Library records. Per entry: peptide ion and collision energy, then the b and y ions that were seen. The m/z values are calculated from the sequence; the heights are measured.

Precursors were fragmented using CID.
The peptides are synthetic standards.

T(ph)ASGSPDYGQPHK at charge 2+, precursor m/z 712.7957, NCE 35
[253.0584,7.0] (b2)
[284.1717,6.0] (y2)
[340.0904,10.0] (b3)
[365.1876,1.0] (y6++)
[381.2245,40.0] (y3)
[397.1119,1.0] (b4)
[422.7010,2.0] (y7++)
[471.2274,6.0] (y8++)
[484.1439,15.0] (b5)
[509.2831,30.0] (y4)
[514.7434,9.0] (y9++)
[543.2542,27.0] (y10++)
[566.3045,19.0] (y5)
[586.7702,73.0] (y11++)
[622.2888,39.0] (y12++)
[639.7430,2.0] (b12++)
[696.2236,12.0] (b7)
[729.3679,50.0] (y6)
[844.3948,8.0] (y7)
[859.2869,1.0] (b8)
[941.4476,100.0] (y8)
[1028.4796,10.0] (y9)
[1044.3669,9.0] (b10)
[1085.5011,16.0] (y10)
[1278.4786,12.0] (b12)

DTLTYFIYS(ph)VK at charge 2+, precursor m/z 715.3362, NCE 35
[217.0819,5.0] (b2)
[246.1812,3.0] (y2)
[330.1660,4.0] (b3)
[345.1671,1.0] (y5++)
[413.1796,87.0] (y3)
[431.2137,26.0] (b4)
[550.7568,3.0] (y8++)
[576.2429,70.0] (y4)
[594.2770,15.0] (b5)
[607.2989,27.0] (y9++)
[657.8227,39.0] (y10++)
[689.3270,28.0] (y5)
[741.3454,12.0] (b6)
[836.3954,100.0] (y6)
[854.4294,20.0] (b7)
[999.4587,81.0] (y7)
[1017.4928,48.0] (b8)
[1100.5063,44.0] (y8)
[1184.4911,1.0] (b9)
[1213.5905,13.0] (y9)
[1283.5596,2.0] (b10)

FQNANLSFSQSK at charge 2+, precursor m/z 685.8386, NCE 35
[234.1448,7.0] (y2)
[276.1343,35.0] (b2)
[342.1716,2.0] (y6++)
[362.2034,6.0] (y3)
[390.1772,8.0] (b3)
[449.2354,38.0] (y4)
[461.2143,13.0] (b4)
[548.2751,2.0] (y10++)
[575.2573,8.0] (b5)
[596.3038,23.0] (y5)
[775.3734,5.0] (b7)
[796.4199,23.0] (y7)
[910.4629,42.0] (y8)
[922.4418,7.0] (b8)
[981.5000,25.0] (y9)
[1009.4738,2.0] (b9)
[1095.5430,100.0] (y10)
[1137.5323,6.0] (b10)
[1224.5643,2.0] (b11)

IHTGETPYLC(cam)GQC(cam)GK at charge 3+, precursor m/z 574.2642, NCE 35
[204.1343,4.0] (y2)
[251.1503,2.0] (b2)
[275.1261,2.0] (y5++)
[320.1585,2.0] (b6++)
[355.1414,31.0] (y6++)
[364.1649,10.0] (y3)
[368.6848,4.0] (b7++)
[411.6835,39.0] (y7++)
[450.2165,30.0] (b8++)
[492.2235,22.0] (y4)
[493.2151,11.0] (y8++)
[506.7585,57.0] (b9++)
[538.2620,13.0] (b5)
[541.7415,45.0] (y9++)
[549.2449,63.0] (y5)
[586.7739,43.0] (b10++)
[592.2654,4.0] (y10++)
[615.2846,9.0] (b11++)
[639.3097,18.0] (b6)
[656.7867,2.0] (y11++)
[679.3139,14.0] (b12++)
[685.2974,2.0] (y12++)
[709.2756,100.0] (y6)
[735.8212,3.0] (y13++)
[736.3624,5.0] (b7)
[759.3292,19.0] (b13++)
[787.8400,5.0] (b14++)
[804.3507,1.0] (y14++)
[822.3597,28.0] (y7)
[899.4258,37.0] (b8)
[985.4230,3.0] (y8)
[1012.5098,14.0] (b9)

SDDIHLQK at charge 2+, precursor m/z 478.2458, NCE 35
[147.1128,17.2] (y1)
[203.0663,25.0] (b2)
[263.1608,3.1] (y4++)
[275.1714,20.3] (y2)
[284.6217,9.4] (b5++)
[318.0932,62.5] (b3)
[319.7029,15.6] (y5++)
[341.1638,1.6] (b6++)
[377.2163,100.0] (y6++)
[388.2554,51.6] (y3)
[405.1931,7.8] (b7++)
[431.1772,14.1] (b4)
[434.7298,34.4] (y7++)
[525.3143,92.2] (y4)
[568.2361,37.5] (b5)
[638.3984,40.6] (y5)
[681.3203,48.4] (b6)
[753.4254,64.1] (y6)
[809.3788,62.5] (b7)
[868.4523,1.6] (y7)

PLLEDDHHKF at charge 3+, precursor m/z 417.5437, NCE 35
[166.0863,18.2] (y1)
[211.1441,13.1] (b2)
[284.6525,25.2] (y4++)
[294.1812,5.1] (y2)
[324.2282,5.1] (b3)
[342.1660,29.3] (y5++)
[399.6801,19.2] (y6++)
[431.2401,5.1] (y3)
[453.2708,5.1] (b4)
[464.2014,3.0] (y7++)
[479.2249,5.1] (b8++)
[520.7434,47.5] (y8++)
[543.2723,34.4] (b9++)
[568.2991,100.0] (y4)
[577.2855,23.2] (y9++)
[683.3260,7.1] (y5)
[798.3529,1.0] (y6)

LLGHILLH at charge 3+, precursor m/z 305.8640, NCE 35
[156.0768,5.0] (y1)
[227.1754,22.0] (b2)
[248.1681,4.0] (y4++)
[269.1608,1.0] (y2)
[316.6976,4.0] (y5++)
[324.2156,2.0] (b6++)
[345.2083,100.0] (y6++)
[382.2449,10.0] (y3)
[401.7503,49.0] (y7++)
[421.2558,2.0] (b4)
[495.3289,2.0] (y4)

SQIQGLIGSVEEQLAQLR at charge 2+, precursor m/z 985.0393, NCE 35
[288.2030,3.0] (y2)
[329.1819,1.0] (b3)
[416.2616,13.0] (y3)
[457.2405,5.0] (b4)
[487.2987,18.0] (y4)
[514.2620,3.0] (b5)
[600.3828,13.0] (y5)
[627.3461,10.0] (b6)
[671.8699,2.0] (y12++)
[728.4413,17.0] (y6)
[740.4301,20.0] (b7)
[756.9227,2.0] (y14++)
[797.4516,8.0] (b8)
[820.9520,12.0] (y15++)
[857.4839,19.0] (y7)
[877.4940,4.0] (y16++)
[884.4836,17.0] (b9)
[941.5233,12.0] (y17++)
[1085.5950,17.0] (y9)
[1112.5946,6.0] (b11)
[1172.6270,22.0] (y10)
[1229.6484,100.0] (y11)
[1241.6372,3.0] (b12)
[1342.7325,32.0] (y12)
[1369.6958,7.0] (b13)
[1455.8165,4.0] (y13)
[1482.7799,7.0] (b14)
[1512.8380,11.0] (y14)
[1553.8170,6.0] (b15)
[1640.8966,1.0] (y15)
[1681.8755,4.0] (b16)
[1794.9596,5.0] (b17)

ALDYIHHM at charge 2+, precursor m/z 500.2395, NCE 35
[185.1284,22.0] (b2)
[269.1338,5.0] (y4++)
[287.1172,16.0] (y2)
[300.1554,25.0] (b3)
[350.6654,4.0] (y5++)
[408.1789,60.0] (y6++)
[424.1761,32.0] (y3)
[425.7140,12.0] (b7++)
[463.2187,14.0] (b4)
[464.7209,31.0] (y7++)
[537.2602,30.0] (y4)
[576.3028,6.0] (b5)
[700.3235,36.0] (y5)
[713.3617,7.0] (b6)
[815.3505,100.0] (y6)
[850.4206,6.0] (b7)

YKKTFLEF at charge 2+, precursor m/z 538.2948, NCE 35
[166.0863,13.0] (y1)
[261.1577,4.0] (b4++)
[292.1656,16.0] (b2)
[295.1288,6.0] (y2)
[391.2340,12.0] (b6++)
[392.7156,1.0] (y6++)
[408.2129,4.0] (y3)
[420.2605,8.0] (b3)
[455.7553,100.0] (b7++)
[456.7631,35.0] (y7++)
[521.3082,48.0] (b4)
[555.2813,3.0] (y4)
[656.3290,3.0] (y5)
[668.3766,12.0] (b5)
[781.4607,34.0] (b6)
[784.4240,52.0] (y6)
[910.5033,29.0] (b7)
[912.5189,5.0] (y7)

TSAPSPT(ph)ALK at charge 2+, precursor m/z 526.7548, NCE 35
[189.0870,7.0] (b2)
[260.1969,12.0] (y2)
[331.2340,3.0] (y3)
[348.6700,9.0] (y6++)
[357.1768,4.0] (b4)
[397.1964,32.0] (y7++)
[432.7150,60.0] (y8++)
[444.2089,4.0] (b5)
[476.2310,8.0] (y9++)
[512.2480,5.0] (y4)
[609.3008,7.0] (y5)
[696.3328,5.0] (y6)
[722.2756,1.0] (b7)
[793.3128,100.0] (b8)
[864.4227,24.0] (y8)
[906.3969,8.0] (b9)

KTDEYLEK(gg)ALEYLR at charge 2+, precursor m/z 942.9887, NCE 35
[288.2030,5.0] (y2)
[345.1768,10.0] (b3)
[440.2083,3.0] (b7++)
[451.2664,60.0] (y3)
[474.2195,8.0] (b4)
[503.7876,4.0] (y7++)
[568.3090,1.0] (y8++)
[580.3090,61.0] (y4)
[624.8510,6.0] (y9++)
[637.2828,14.0] (b5)
[693.3930,64.0] (y5)
[706.3826,7.0] (y10++)
[750.3668,26.0] (b6)
[764.4301,100.0] (y6)
[770.9039,9.0] (y11++)
[799.3909,15.0] (b12++)
[828.4174,14.0] (y12++)
[855.9329,5.0] (b13++)
[878.9412,50.0] (y13++)
[879.4094,51.0] (b7)
[1006.5680,90.0] (y7)
[1121.5474,28.0] (b8)
[1135.6106,98.0] (y8)
[1192.5845,27.0] (b9)
[1248.6947,82.0] (y9)
[1305.6685,25.0] (b10)
[1411.7579,54.0] (y10)
[1434.7111,34.0] (b11)
[1540.8005,35.0] (y11)
[1597.7744,11.0] (b12)
[1655.8275,20.0] (y12)
[1710.8585,24.0] (b13)
[1756.8752,12.0] (y13)

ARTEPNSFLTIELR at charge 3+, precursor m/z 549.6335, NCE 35
[175.1190,2.0] (y1)
[228.1455,1.0] (b2)
[229.6215,2.0] (b4++)
[265.6685,2.0] (y4++)
[288.2030,12.0] (y2)
[316.1923,10.0] (y5++)
[335.1694,3.0] (b6++)
[372.7343,13.0] (y6++)
[378.6854,12.0] (b7++)
[417.2456,32.0] (y3)
[446.2686,7.0] (y7++)
[452.2196,44.0] (b8++)
[458.2358,6.0] (b4)
[489.7846,5.0] (y8++)
[508.7616,100.0] (b9++)
[530.3297,40.0] (y4)
[559.2855,24.0] (b10++)
[595.3324,1.0] (y10++)
[615.8275,11.0] (b11++)
[631.3774,64.0] (y5)
[659.8537,3.0] (y11++)
[669.3315,6.0] (b6)
[680.3488,8.0] (b12++)
[736.8908,8.0] (b13++)
[744.4614,31.0] (y6)
[756.3635,6.0] (b7)
[891.5298,3.0] (y7)
[903.4319,12.0] (b8)
[978.5618,1.0] (y8)
[1016.5160,6.0] (b9)

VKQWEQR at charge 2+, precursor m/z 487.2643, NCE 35
[175.1190,3.0] (y1)
[228.1707,23.0] (b2)
[303.1775,36.0] (y2)
[336.1792,2.0] (b5++)
[356.2292,22.0] (b3)
[373.6826,1.0] (y5++)
[400.2085,4.0] (b6++)
[432.2201,7.0] (y3)
[437.7301,41.0] (y6++)
[542.3085,2.0] (b4)
[618.2994,44.0] (y4)
[671.3511,17.0] (b5)
[746.3580,100.0] (y5)
[799.4097,2.0] (b6)
[874.4530,1.0] (y6)